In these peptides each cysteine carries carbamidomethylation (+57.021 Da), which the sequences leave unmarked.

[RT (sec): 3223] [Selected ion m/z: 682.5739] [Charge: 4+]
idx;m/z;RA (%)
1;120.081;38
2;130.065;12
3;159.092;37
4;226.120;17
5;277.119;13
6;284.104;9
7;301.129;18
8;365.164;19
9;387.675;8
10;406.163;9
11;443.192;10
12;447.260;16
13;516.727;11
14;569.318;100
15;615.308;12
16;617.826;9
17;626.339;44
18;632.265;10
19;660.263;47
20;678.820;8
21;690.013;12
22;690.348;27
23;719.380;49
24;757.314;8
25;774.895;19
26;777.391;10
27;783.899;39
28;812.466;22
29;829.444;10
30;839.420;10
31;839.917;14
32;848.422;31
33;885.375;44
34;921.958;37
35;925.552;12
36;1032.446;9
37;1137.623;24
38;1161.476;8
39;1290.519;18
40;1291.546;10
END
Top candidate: MPMNWPQFEEWNPDLPHTTTKK (high)
Share of listed intensity explained: 84%; Species: Homo sapiens; Neutral mass: 2726.266 Da; Residues whose order the peaks leave open: M1-W5, P13-D14, P16-K22
Ions assigned: y10++ (569.318), y12++ (719.380), b5 (660.263), y11++ (626.339), b7 (885.375), y13++ (783.899), F immonium (120.081), y15++ (921.958), W immonium (159.092), y14++ (848.422), y17+++ iso1 (690.348), y10 (1137.623), y7 (812.466), y13-H2O++ (774.895), internal NW (301.129), b10 (1290.519), internal PQ (226.120), y14-NH3++ (839.917), internal FE (277.119), y8 (925.552), y17+++ (690.013), y14-H2O++ (839.420), a5 (632.265), internal FEE (406.163), b8 (1032.446), y11-NH3++ (617.826), b9 (1161.476), b6 (757.314)

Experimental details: Sample: Homo sapiens. The experiment used HCD for fragmentation.